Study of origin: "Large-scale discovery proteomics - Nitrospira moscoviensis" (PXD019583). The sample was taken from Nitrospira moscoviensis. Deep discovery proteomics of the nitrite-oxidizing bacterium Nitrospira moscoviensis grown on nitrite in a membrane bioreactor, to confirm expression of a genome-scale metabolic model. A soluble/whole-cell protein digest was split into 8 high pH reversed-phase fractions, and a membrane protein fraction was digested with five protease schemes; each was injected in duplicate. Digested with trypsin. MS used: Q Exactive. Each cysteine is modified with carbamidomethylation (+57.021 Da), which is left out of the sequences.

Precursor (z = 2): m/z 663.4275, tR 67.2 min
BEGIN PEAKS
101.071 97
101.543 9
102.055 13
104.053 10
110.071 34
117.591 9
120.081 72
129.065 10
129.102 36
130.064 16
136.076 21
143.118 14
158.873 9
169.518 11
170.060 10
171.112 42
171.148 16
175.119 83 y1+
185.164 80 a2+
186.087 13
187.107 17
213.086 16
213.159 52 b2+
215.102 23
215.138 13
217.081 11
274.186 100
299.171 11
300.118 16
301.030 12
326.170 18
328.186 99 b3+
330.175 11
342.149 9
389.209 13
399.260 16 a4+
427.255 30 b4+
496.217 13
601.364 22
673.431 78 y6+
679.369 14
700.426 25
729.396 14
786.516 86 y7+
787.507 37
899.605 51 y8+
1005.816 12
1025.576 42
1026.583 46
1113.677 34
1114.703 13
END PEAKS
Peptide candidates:
1. LVDVLLGTVIKR - firm
Formula: C61H112N16O16
Error: -2.8 ppm
Explained intensity: 37%
Bonds covered: 6 of 11
Measured neutral mass: 1324.840 Da
Stretches of unproven order: L1-V2, G7-K11